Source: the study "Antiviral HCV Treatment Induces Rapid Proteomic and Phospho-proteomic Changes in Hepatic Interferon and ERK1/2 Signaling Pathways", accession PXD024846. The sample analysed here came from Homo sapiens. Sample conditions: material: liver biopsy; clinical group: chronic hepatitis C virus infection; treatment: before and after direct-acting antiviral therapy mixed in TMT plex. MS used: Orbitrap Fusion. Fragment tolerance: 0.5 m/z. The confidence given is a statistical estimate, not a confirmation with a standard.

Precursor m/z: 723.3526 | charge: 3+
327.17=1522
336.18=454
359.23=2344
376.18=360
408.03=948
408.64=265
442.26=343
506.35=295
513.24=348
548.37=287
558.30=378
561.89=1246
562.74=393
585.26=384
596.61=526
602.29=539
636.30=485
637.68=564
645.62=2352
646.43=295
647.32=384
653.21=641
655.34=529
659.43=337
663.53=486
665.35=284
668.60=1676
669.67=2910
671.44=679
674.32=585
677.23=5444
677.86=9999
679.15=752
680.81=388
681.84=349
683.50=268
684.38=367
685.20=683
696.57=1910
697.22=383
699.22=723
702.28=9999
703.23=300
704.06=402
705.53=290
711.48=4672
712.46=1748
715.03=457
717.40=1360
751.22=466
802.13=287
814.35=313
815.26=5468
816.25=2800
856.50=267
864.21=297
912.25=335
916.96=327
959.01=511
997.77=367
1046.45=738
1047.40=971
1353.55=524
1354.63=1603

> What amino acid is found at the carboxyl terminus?
R (arginine).

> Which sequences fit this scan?
[TMT6plex]-RM[Oxidation]S[Phospho]DPPLSTM[Oxidation]PTAPGLR
Match probability: 0.99
Competing matches: n/a

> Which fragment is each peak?
y3-H2O 327.17
b4-H3PO4 2+ 359.23
b4 2+ or b5-H3PO4 2+ 408.03
y4 442.26
y5 513.24
b7 2+ 561.89
b3-H3PO4 602.29
y13-H2O 2+ 668.60
y13 2+ 677.23
y7 711.48
y7 iso1 712.46
b5-H3PO4 814.35
b4 815.26
b4 iso1 816.25
y10 1046.45
y13 1353.55